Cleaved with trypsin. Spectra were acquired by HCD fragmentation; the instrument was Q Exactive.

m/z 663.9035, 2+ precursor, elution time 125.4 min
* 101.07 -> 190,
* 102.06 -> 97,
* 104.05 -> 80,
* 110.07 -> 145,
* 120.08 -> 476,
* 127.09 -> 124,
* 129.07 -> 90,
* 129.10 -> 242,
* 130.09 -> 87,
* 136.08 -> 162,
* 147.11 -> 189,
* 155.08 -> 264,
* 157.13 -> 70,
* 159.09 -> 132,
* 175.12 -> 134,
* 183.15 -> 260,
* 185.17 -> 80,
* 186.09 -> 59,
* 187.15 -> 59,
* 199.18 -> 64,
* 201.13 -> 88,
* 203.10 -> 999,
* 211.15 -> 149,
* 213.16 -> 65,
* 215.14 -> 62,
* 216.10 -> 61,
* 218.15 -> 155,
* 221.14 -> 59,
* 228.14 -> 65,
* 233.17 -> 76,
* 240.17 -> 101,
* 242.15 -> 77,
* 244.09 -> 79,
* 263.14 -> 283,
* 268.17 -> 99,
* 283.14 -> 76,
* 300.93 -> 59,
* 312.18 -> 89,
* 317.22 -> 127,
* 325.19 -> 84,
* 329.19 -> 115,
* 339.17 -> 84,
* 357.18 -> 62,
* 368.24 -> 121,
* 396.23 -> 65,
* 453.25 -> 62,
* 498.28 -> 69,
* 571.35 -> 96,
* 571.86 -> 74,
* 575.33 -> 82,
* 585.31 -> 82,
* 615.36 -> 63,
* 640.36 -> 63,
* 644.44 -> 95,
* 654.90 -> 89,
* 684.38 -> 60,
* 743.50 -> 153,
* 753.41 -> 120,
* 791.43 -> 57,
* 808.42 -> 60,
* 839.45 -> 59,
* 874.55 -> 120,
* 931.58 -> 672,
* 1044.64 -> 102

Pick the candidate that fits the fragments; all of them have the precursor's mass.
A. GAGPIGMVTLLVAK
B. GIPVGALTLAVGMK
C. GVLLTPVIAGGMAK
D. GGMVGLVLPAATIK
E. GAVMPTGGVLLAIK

The answer is A. In terms of matched b and y ions, the counts are 13 for A, 2 for B, 2 for C, 1 for D and 3 for E.

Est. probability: 99%
Fragment annotation: a_2 (101.07), imm. M (104.05), b_2 (129.07), y_1-H2O (129.10), y_1-NH3 (130.09), y_1 (147.11), b_3 (186.09), y_2-NH3 (201.13), y_2 (218.15), int GPI (268.17), b_4 (283.14), y_3 (317.22), int GPIG (325.19), b_5 (396.23), b_6 (453.25), int PIGMV (498.28), y_11++ (571.35), y_6 (644.44), p-H2O++ (654.90), y_7 (743.50), y_8 (874.55), y_9 (931.58), y_10 (1044.64)